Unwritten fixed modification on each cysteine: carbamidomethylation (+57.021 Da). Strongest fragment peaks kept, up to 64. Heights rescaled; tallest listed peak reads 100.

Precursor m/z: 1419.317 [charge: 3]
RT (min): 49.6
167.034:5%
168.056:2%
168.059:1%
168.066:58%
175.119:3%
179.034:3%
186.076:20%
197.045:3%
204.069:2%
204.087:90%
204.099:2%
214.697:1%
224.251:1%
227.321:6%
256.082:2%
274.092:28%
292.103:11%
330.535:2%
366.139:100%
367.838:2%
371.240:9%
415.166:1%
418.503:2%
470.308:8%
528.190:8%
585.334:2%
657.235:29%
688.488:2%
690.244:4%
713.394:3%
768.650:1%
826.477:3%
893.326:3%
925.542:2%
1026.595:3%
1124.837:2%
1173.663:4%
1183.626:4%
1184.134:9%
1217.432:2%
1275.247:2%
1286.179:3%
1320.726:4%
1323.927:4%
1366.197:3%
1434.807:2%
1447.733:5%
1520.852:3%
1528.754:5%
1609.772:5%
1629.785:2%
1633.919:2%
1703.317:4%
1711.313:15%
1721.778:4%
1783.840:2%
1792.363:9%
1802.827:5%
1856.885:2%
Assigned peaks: {"y1": 175.119, "y3": 371.240, "y4": 470.308, "y5": 585.334, "y6": 713.394, "y7": 826.477, "y8": 925.542, "y9": 1026.595, "y10": 1173.663, "y11": 1320.726, "y13": 1520.852, "y14": 1633.919, "HexNAc-2H2O oxonium": 168.066, "HexNAc-H2O oxonium": 186.076, "HexNAc oxonium": 204.087, "HexHexNAc oxonium": 366.139, "Hex2HexNAc oxonium": 528.190, "Y1^2+": 1183.626, "Y3^2+": 1366.197, "Y1^2+ M+1": 1184.134}
Peptide: VSNQTLSLFFTVLQDVPVR carrying about 2093 Da of N-glycan of unsettled composition
How sure: probable

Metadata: Sample details: material: plasma. Cleaved with trypsin. Spectra were acquired by HCD fragmentation.